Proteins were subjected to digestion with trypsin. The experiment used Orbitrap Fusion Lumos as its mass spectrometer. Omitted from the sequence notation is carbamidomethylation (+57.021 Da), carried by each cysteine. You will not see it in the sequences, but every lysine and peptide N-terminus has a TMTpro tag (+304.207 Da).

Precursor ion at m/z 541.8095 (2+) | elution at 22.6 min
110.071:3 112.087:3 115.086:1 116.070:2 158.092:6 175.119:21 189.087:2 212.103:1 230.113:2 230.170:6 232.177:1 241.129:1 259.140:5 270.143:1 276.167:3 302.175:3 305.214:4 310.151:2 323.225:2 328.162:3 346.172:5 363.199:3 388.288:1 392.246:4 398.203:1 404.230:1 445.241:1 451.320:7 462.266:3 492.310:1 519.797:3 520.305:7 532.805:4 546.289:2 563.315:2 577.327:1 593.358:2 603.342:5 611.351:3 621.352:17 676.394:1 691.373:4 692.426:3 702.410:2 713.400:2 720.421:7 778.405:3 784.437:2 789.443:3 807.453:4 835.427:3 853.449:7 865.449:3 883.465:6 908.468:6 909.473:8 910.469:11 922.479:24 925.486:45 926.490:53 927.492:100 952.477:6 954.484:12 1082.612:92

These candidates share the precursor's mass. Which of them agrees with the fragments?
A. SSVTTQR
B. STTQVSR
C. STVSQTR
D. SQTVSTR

Result: D, SQTVSTR. Matches (b and y ions) = 4 for A, 3 for B, 6 for C and 11 for D.

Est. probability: 0.99
Fragment ions: 112.087 immonium R-NH3 | 158.092 y1-NH3 | 175.119 y1 | 259.140 y2-NH3 | 276.167 y2 | 305.214 intact tag | 346.172 y3-NH3 | 363.199 y3 | 392.246 b1 | 445.241 y4-NH3 | 462.266 y4 | 492.310 a2 | 520.305 b2 | 532.805 prec-H2O^2 | 546.289 y5-NH3 | 563.315 y5 | 593.358 a3 | 603.342 b3-H2O | 621.352 b3 | 691.373 y6 | 692.426 a4 | 702.410 b4-H2O | 720.421 b4 | 789.443 b5-H2O | 807.453 b5 | 1082.612 prec